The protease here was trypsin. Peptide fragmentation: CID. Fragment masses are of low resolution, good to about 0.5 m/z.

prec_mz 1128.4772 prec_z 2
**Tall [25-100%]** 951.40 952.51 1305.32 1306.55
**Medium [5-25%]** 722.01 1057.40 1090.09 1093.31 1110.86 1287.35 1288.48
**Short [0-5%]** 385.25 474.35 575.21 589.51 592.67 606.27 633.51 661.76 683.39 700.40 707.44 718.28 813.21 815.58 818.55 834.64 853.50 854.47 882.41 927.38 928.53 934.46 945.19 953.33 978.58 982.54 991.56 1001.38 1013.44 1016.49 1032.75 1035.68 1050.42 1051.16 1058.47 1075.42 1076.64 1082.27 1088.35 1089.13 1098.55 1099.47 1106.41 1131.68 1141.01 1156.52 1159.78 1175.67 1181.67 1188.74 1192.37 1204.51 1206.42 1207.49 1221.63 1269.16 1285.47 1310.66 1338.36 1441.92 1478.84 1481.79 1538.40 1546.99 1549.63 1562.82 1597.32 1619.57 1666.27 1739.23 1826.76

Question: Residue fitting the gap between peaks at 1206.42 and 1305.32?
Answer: The step is 98.90; valine (V) has residue mass 99.07 and matches it.

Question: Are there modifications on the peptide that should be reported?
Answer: No modifications to list.

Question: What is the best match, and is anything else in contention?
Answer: ETGDDSILDEMVPFDNDESK
Confidence: confident

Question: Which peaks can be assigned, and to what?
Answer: 700.40 (b(7)-H2O), 707.44 (y(6)), 718.28 (b(7)), 813.21 (b(8)-H2O), 854.47 (y(7)), 928.53 (b(9)-H2O), 951.40 (y(8)), 952.51 (y(8) isotope), 1050.42 (y(9)), 1057.40 (b(10)-H2O), 1058.47 (b(10)-H2O isotope), 1075.42 (b(10)), 1181.67 (y(10)), 1206.42 (b(11)), 1207.49 (b(11) isotope), 1287.35 (b(12)-H2O), 1288.48 (b(12)-H2O isotope), 1305.32 (b(12)), 1310.66 (y(11)), 1549.63 (b(14))

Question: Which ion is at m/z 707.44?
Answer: At m/z 707.44 the ion is y(6), which denotes the last 6 residues (DNDESK), charge 1+.

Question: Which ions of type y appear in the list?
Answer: y6, y7, y8, y9, y10 and y11.

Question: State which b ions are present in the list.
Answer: b7, b10, b11, b12 and b14.

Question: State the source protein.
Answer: Cellobiose phosphorylase (SAMN02745229_03501, A0A1M6DC32, Butyrivibrio fibrisolvens), residues 430 to 449.